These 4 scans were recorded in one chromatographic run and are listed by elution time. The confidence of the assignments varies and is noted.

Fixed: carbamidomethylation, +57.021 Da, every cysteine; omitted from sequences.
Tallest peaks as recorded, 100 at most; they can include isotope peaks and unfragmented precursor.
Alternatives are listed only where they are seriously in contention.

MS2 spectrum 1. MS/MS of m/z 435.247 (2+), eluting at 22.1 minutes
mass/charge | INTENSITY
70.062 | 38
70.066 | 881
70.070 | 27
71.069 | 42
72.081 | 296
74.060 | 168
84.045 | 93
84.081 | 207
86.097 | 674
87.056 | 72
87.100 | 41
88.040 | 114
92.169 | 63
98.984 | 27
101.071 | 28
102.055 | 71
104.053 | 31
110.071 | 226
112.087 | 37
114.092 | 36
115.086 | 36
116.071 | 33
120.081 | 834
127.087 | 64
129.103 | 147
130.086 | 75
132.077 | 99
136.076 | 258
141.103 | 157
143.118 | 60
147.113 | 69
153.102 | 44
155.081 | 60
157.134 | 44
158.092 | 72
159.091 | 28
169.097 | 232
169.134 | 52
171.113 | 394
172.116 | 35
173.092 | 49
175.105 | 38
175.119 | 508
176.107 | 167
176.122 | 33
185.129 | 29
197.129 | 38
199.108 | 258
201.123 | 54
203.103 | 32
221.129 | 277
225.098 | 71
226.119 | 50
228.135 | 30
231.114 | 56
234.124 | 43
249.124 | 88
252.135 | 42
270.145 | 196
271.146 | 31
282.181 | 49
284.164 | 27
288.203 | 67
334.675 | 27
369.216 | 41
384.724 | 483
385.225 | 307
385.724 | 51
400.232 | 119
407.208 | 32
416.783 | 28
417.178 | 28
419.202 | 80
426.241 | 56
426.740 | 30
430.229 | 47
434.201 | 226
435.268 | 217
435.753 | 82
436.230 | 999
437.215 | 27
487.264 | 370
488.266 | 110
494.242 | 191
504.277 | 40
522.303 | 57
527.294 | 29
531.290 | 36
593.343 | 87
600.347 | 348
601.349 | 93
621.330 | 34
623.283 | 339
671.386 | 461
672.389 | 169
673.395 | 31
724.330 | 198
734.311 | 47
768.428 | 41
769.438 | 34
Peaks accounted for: imm(P) (70.066), imm(P) M+1 (71.069), a1 (74.060), imm(Q-NH3) (84.045), imm(L/I) (86.097), imm(L/I) M+1 (87.100), imm(Q) (101.071), imm(R-NH3) (112.087), internal PA-CO (141.103), internal AL-CO (157.134), y1-NH3 (158.092), internal PA (169.097), a2 (171.113), a2 M+1 (172.116), y1 (175.119), y1 M+1 (176.122), internal AL (185.129), b2 (199.108), internal LS (201.123), internal PQ (226.119), b3-H2O (252.135), b3 (270.145), b3 M+1 (271.146), internal PAL (282.181), internal PALS (369.216), y7++ (384.724), y7++ M+1 (385.225), y7++ M+2 (385.724), y3 (400.232), precursor-H2O++ (426.241), precursor-H2O++ M+1 (426.740), y4 (487.264), y4 M+1 (488.266), y5 (600.347), y5 M+1 (601.349), y6 (671.386), y6 M+1 (672.389), y6 M+2 (673.395)
Rank 1: TPALSPQR
Certainty: 0.99
Other contenders: none in contention
PTMs: none; Chemical formula: C37H64N12O12; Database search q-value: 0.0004

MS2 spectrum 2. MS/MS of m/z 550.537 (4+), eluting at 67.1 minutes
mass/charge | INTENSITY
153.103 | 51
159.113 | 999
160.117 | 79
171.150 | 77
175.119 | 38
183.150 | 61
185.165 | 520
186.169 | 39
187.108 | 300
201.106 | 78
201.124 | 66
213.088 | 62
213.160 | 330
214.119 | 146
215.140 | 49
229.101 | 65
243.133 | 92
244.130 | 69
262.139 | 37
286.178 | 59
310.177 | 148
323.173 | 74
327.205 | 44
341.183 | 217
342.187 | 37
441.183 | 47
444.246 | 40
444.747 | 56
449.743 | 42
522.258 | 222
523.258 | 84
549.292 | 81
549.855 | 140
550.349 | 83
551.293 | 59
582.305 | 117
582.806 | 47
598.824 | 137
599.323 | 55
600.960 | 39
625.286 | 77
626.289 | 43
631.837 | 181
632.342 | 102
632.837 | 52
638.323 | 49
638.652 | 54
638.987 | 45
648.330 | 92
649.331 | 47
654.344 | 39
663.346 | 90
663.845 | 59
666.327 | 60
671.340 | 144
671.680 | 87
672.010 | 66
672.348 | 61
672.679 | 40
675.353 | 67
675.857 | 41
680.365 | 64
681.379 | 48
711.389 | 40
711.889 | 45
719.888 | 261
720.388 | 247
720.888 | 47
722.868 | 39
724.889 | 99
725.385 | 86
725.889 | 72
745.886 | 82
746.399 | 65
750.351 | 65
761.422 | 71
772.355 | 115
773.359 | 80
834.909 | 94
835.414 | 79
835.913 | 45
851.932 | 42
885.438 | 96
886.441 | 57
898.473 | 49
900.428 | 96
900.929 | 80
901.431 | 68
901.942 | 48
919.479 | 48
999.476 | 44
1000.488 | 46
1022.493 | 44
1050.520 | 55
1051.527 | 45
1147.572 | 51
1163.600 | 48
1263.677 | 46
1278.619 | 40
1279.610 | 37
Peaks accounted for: none made
Rank 1: no reliable match

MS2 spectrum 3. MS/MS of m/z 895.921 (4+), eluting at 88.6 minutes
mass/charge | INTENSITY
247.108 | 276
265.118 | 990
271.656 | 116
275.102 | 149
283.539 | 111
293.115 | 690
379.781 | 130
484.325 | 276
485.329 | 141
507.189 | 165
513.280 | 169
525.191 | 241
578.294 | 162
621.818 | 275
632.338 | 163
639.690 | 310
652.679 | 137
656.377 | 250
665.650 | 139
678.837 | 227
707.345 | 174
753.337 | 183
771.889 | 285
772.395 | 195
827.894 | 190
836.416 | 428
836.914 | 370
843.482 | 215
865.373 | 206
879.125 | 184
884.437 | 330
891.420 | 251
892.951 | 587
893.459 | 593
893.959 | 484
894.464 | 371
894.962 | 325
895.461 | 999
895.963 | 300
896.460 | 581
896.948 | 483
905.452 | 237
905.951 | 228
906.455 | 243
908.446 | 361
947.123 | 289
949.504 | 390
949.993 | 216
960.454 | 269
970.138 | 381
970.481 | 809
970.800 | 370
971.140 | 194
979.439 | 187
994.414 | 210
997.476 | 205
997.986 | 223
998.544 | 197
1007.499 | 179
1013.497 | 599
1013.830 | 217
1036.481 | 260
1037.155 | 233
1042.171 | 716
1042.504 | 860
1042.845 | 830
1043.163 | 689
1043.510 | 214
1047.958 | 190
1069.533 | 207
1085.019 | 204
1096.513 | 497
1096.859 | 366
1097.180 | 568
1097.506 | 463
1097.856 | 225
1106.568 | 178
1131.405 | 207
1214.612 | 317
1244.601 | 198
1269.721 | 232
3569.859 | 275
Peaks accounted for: a2 (265.118), b2-H2O (275.102), b2 (293.115), b4-H2O (525.191), y10++ (621.818), y11++ (678.837), y13++ (771.889), y13++ M+1 (772.395), y14-NH3++ (827.894), y14++ (836.416), y14++ M+1 (836.914), y22+++ (884.437), precursor-NH3++++ (891.420), y15++ (892.951), y15++ M+1 (893.459), y15++ M+2 (893.959), y15++ M+3 (894.464), y16++ (949.504), y25+++ (970.138), y27+++ (1042.171), y27+++ M+1 (1042.504), y27+++ M+2 (1042.845), y28+++ (1096.513)
Rank 1: EYYSEADASHCIQQILESVNHCHLNGIVHR as its M+1 isotope
Certainty: 0.35
Other contenders: EYYSEADASHCIQ(deam)QILESVNHCHLNGIVHR, 0.30; EYYSEADASHCIQQ(deam)ILESVNHCHLNGIVHR, 0.25

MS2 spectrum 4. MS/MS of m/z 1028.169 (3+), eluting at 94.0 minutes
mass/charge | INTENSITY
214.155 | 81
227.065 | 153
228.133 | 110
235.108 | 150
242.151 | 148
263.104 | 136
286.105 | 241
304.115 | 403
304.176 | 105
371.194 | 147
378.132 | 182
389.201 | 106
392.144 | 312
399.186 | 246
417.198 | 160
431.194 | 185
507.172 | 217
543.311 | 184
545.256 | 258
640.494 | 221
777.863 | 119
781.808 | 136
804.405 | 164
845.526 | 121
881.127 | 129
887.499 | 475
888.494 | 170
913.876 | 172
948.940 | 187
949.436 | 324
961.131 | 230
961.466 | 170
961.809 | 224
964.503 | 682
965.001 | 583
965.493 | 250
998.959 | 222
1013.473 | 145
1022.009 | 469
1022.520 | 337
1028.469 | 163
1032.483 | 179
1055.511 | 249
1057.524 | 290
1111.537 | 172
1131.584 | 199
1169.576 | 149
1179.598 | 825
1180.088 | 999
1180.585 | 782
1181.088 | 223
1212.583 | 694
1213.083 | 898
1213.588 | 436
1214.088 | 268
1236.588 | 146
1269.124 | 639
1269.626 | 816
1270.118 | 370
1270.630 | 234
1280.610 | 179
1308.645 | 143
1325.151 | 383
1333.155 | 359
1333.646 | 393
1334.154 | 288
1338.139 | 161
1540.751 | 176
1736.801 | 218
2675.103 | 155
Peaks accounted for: b3-H2O (286.105), b3 (304.115), a4 (389.201), b4-H2O (399.186), b4 (417.198), y5 (543.311), b5 (545.256), y16++ (948.940), y16++ M+1 (949.436), y19++ (1111.537), y21++ (1212.583), y21++ M+1 (1213.083), y21++ M+2 (1213.588), y21++ M+3 (1214.088), y22++ (1269.124), y22++ M+1 (1269.626), y22++ M+2 (1270.118), y22++ M+3 (1270.630), y23++ (1333.155), y23++ M+1 (1333.646), y23++ M+2 (1334.154), b24-H2O++ (1338.139)
Rank 1: SDTLQISDLLVSESREEFVETCPGELK as its M+1 isotope
Certainty: 0.40
Other contenders: none in contention

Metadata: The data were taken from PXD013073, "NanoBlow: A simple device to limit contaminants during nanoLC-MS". The origin of the sample is Mus musculus. Experimental condition: material: brain tryptic digest; dose: 100 ng peptide injected. The proteins were cleaved with trypsin. Tandem mass spectra were obtained on Q Exactive by means of HCD fragmentation.